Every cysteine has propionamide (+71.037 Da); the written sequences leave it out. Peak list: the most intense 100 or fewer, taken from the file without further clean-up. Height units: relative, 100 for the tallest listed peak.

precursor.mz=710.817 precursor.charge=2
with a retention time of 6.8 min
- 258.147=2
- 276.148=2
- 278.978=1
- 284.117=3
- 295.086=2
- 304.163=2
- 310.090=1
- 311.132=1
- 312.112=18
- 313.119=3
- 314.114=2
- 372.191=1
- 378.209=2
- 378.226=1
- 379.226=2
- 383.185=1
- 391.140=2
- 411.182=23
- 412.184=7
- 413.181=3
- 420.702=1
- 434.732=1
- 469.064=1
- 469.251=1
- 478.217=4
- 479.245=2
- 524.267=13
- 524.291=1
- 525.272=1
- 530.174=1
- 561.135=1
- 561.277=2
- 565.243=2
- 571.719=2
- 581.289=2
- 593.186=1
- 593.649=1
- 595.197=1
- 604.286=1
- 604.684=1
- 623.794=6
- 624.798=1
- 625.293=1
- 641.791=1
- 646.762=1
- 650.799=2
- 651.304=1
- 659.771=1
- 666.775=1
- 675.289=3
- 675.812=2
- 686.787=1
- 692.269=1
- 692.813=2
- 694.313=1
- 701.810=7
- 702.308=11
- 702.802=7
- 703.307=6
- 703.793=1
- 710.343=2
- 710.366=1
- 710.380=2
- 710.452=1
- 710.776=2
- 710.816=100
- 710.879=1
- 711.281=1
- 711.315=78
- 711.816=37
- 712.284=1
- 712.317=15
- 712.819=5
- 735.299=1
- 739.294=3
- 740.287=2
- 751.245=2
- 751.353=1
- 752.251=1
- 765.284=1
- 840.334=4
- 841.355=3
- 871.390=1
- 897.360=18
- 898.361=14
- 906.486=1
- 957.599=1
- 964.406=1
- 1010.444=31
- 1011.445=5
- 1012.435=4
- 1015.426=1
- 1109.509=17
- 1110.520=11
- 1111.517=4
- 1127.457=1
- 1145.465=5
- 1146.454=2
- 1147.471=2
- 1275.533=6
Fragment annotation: 258.147 is y2-H2O; 284.117 is a2; 312.112 is b2; 313.119 is b2 isotope; 383.185 is a3; 411.182 is b3; 412.184 is b3 isotope; 478.217 is y4; 524.267 is b4; 525.272 is b4 isotope; 565.243 is y5; 581.289 is b5; 623.794 is y11(2+); 701.810 is prec-H2O(2+); 702.308 is prec-NH3(2+); 710.816 is prec(2+); 711.315 is prec(2+) isotope; 711.816 is prec(2+) 2nd isotope; 712.317 is prec(2+) 3rd isotope; 739.294 is y6; 840.334 is y7; 897.360 is y8; 898.361 is y8 isotope; 1010.444 is y9; 1011.445 is y9 isotope; 1012.435 is b9-H2O; 1109.509 is y10; 1110.520 is y10 isotope; 1111.517 is y10 2nd isotope; 1127.457 is b10-H2O; 1145.465 is b10
Possible sequences:
1. CHVIGTCSSDEK (0.99)
Modifications: only the fixed ones | Chemical formula: C56H93N17O22S2 | Calculated monoisotopic mass: 1419.6123 Da | Source protein: Prostaglandin reductase 3 (PTGR3, Q8N4Q0) | Organism: Homo sapiens | Measured neutral mass: 1419.619 Da | Order not shown by the fragments: S9-D10, E11-K12

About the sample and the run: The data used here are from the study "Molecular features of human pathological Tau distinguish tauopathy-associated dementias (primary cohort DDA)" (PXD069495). Derived from Homo sapiens. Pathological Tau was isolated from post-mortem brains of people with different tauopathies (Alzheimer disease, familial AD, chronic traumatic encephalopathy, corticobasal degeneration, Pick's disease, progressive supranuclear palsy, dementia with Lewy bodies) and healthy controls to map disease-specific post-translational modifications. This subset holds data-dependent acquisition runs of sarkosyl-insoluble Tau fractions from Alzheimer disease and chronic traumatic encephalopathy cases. The sample: material: cerebral cortex; clinical group: chronic traumatic encephalopathy; extract: sarkosyl-insoluble fraction. Enzyme: trypsin. The spectra were recorded on timsTOF Pro.